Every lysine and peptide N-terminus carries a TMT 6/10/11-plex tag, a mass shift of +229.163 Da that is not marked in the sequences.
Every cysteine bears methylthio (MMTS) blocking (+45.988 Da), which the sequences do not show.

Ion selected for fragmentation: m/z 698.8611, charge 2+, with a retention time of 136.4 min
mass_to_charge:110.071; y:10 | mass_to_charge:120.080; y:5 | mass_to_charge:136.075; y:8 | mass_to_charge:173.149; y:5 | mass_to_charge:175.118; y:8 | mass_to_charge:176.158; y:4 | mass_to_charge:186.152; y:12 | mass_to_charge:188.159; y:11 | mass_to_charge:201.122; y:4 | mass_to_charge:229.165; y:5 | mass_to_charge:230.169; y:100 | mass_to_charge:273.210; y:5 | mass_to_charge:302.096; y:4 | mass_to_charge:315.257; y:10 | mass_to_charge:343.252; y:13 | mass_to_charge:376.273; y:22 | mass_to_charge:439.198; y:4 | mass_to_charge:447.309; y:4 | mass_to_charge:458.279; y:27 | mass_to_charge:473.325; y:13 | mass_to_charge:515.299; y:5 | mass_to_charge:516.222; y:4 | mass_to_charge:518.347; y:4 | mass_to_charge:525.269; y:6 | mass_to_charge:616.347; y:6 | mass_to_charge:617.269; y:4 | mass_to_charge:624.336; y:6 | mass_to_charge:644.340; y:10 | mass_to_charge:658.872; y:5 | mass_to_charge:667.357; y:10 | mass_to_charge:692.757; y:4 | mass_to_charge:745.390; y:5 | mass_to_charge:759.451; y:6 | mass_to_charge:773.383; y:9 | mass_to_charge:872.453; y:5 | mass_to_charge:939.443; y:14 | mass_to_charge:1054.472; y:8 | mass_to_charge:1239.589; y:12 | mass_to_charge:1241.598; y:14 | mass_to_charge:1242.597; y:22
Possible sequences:
1. LDGEEVCK: 0.99
Mods: only the fixed ones; Error: -4.8 ppm; Explained intensity: 57%; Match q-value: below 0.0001; Neutral mass: 1395.708 Da; Order taken from the database: none
Peaks accounted for: {"whole tag": 230.169, "b2": 458.279, "y1": 376.273, "y6": 939.443, "b1": 343.252, "a1": 315.257, "b4": 644.340, "b5": 773.383, "y7": 1054.472, "a4": 616.347, "y2": 525.269, "y3": 624.336, "b6": 872.453, "b3": 515.299, "a5": 745.390, "internal-DGE": 302.096}

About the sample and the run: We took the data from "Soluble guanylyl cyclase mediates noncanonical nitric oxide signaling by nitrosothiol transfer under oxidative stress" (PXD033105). The study's record names Mus musculus and Rattus norvegicus. The proteins were cleaved with trypsin. Instrument: Q Exactive HF.